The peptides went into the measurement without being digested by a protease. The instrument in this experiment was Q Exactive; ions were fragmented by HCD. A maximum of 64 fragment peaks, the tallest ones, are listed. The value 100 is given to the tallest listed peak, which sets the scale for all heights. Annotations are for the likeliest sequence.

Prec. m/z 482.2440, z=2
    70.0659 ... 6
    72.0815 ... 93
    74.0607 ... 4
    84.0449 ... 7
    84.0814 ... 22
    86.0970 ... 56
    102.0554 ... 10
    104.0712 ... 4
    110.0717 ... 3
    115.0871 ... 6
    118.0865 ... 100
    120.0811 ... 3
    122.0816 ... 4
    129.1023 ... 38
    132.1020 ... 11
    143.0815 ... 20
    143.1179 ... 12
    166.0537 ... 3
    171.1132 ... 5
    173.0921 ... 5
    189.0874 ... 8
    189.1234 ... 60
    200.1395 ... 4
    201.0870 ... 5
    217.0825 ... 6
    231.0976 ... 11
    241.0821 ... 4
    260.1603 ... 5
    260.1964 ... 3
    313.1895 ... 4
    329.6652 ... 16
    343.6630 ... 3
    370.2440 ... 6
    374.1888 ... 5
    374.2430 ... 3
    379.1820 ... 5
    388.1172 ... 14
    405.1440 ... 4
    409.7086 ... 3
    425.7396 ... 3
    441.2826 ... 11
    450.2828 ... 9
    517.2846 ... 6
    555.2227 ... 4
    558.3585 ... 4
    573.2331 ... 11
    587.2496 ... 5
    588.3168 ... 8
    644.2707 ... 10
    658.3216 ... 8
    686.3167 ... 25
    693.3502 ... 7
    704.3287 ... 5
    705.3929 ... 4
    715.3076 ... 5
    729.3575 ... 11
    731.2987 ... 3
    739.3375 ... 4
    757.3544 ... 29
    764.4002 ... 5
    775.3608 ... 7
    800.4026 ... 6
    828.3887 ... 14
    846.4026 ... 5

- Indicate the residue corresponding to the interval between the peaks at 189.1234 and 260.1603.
  Delta = 71.0369; match: alanine (A) (residue mass 71.0371).

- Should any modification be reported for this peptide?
  Yes, specifically oxidation on M3.

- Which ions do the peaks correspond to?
  118.09 [y1], 189.12 [y2], 260.16 [y3], 558.36 [y6], 705.39 [y7], 704.33 [b6], 775.36 [b7], 846.40 [b8], 171.11 [y2-H2O], 241.08 [b2-H2O], 388.12 [b3-H2O], 573.23 [b5-H2O], 686.32 [b6-H2O], 343.66 [b6-H2O++], 757.35 [b7-H2O], 379.18 [b7-H2O++], 828.39 [b8-H2O], 102.06 [a1], 231.10 [a2], 115.09 [int. AA-CO], 143.08 [int. AA], 313.19 [int. GIAA], 370.24 [int. KGIA], 72.08 [imm. V], 84.04 [imm. E-H2O], 84.08 [imm. K-NH3], 86.10 [imm. L/I]

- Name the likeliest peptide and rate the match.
  EEM[+15.9949]KGIAAV
Confidence in the match: very high, 99%

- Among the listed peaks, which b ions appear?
  b6, b7 and b8.

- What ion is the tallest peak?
  What appears at m/z 118.0865 is y1, namely the last residue (V), charge 1+.